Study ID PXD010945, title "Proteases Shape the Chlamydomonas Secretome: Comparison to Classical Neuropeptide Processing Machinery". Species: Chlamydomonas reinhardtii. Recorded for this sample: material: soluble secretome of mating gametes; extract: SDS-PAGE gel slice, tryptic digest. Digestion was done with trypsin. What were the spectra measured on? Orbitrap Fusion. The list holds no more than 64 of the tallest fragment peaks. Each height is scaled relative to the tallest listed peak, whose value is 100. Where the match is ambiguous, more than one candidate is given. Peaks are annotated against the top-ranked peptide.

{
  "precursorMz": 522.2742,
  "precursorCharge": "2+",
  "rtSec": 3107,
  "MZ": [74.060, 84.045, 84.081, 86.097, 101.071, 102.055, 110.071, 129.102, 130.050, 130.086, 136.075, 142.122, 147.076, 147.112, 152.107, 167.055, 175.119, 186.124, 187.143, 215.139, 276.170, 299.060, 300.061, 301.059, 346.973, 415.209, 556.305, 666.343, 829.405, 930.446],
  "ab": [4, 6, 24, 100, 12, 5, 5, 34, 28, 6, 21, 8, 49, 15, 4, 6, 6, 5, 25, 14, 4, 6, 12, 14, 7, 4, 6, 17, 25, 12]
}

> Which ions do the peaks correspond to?
y1 at 147.112 | y5 at 666.343 | y6 at 829.405 | y6++ at 415.209 | y7 at 930.446 | b2 at 215.139 | y1-H2O at 129.102 | y1-NH3 at 130.086 | a2 at 187.143 | int(FK) at 276.170 | imm(T) at 74.060 | imm(E-H2O) at 84.045 | imm(K-NH3) at 84.081 | imm(L/I) at 86.097 | imm(E) at 102.055 | imm(Y) at 136.075

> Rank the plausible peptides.
LTYDEFKK
Confidence in the match: very likely
Could also be: nothing close